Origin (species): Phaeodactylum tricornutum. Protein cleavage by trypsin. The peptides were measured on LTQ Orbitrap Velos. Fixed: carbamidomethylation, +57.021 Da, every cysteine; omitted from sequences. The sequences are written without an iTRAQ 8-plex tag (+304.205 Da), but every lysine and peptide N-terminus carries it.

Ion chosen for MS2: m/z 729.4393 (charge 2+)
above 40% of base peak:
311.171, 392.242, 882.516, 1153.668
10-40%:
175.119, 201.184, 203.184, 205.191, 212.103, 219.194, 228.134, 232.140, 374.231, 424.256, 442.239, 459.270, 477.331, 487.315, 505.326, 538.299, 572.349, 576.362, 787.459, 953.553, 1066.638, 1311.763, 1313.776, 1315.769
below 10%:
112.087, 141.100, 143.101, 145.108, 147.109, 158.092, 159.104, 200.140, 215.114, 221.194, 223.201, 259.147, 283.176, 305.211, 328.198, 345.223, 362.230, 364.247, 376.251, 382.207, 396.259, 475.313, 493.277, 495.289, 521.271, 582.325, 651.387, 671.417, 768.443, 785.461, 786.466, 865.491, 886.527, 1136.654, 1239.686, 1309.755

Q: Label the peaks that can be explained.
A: 175.12 = y1 +R, 232.14 = y2 +G, 345.22 = y3 +I, 459.27 = y4 +N, 572.35 = y5 +L, 671.42 = y6 +V, 785.46 = y7 +N, 882.52 = y8 +P, 953.55 = y9 +A, 1066.64 = y10 +L, 392.24 = b1 +S, 505.33 = b2 +L, 576.36 = b3 +A, 787.46 = b5 +PN, 886.53 = b6 +V, 158.09 = y1-NH3, 215.11 = y2-NH3, 328.20 = y3-NH3, 442.24 = y4-NH3, 768.44 = y7-NH3, 865.49 = y8-NH3, 487.32 = b2-H2O, 364.25 = a1, 477.33 = a2, 200.14 = int LN-CO, 212.10 = int PN, 228.13 = int LN, 311.17 = int PNV, 382.21 = int APNV, 424.26 = int PNVL, 538.30 = int PNVLN, 112.09 = R-NH3 immonium, 305.21 = tag ion

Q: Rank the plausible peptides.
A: SLAPNVLNIGR [very strong, 99%]

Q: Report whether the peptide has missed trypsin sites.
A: It has none.

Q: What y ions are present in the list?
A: y1, y2, y3, y4, y5, y6, y7, y8, y9 and y10.

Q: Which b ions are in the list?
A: b1, b2, b3, b5 and b6.

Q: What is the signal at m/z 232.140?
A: The ion y2 accounts for m/z 232.140: the last 2 residues (GR), charge 1+.